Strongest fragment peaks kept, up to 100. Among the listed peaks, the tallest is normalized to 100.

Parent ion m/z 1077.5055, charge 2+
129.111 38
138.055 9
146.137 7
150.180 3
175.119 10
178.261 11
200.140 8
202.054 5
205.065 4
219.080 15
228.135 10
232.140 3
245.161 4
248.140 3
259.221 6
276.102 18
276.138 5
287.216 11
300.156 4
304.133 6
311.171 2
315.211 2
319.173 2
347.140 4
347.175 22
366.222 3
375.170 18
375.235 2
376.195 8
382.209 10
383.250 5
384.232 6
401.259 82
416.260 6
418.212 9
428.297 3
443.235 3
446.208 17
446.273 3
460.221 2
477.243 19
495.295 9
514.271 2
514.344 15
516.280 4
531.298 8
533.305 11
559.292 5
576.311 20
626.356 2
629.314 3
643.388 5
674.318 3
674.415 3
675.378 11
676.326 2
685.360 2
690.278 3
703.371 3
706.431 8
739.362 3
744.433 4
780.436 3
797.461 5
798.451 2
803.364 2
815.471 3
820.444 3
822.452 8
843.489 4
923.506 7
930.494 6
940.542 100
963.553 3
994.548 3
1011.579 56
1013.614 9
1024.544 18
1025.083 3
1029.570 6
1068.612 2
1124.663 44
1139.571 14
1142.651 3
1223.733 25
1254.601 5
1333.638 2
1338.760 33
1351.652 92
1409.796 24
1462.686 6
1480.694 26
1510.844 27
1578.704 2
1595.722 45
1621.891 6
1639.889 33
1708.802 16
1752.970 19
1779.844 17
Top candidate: AM[Oxidation]GVAIDEPDDTTFVVTGSGR
Confidence: almost certain, 99%
Could also be: none in contention
Modifications: oxidation on M2 | Calculated mass: 2152.9947 Da | Cleavages seen: 18 of 20 | Species: Rhizobium etli
Ion assignments: 175.119 y(1); 219.080 b(2); 228.135 internal GVA; 232.140 y(2); 276.102 b(3); 300.156 internal AID; 304.133 internal M[Oxidation]GV; 311.171 b(4)-CH4SO; 319.173 y(3); 347.175 a(4); 375.170 b(4); 376.195 y(4); 382.209 b(5)-CH4SO; 418.212 a(5); 446.208 b(5); 460.221 y(5)-NH3; 477.243 y(5); 495.295 b(6)-CH4SO; 531.298 a(6); 559.292 b(6); 576.311 y(6); 674.318 b(7); 675.378 y(7); 676.326 y(13)^2; 739.362 b(8)-CH4SO; 803.364 b(8); 822.452 y(8); 1024.544 y(10); 1139.571 y(11); 1254.601 y(12); 1333.638 y(13)-H2O; 1351.652 y(13); 1462.686 y(14)-H2O; 1480.694 y(14); 1578.704 b(15); 1595.722 y(15); 1708.802 y(16); 1779.844 y(17)

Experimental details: Organism(s): Rhizobium etli CFN 42. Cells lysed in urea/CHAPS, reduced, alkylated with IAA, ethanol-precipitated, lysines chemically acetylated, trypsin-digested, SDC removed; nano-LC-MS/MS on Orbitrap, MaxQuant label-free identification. Sample details: strain: CFN42; material: free-living cells; setting: free-living culture; time: 6 h growth; medium: minimal medium with ammonium chloride and succinate. Enzyme used for proteolysis: trypsin. Spectra were recorded on LTQ using HCD fragmentation.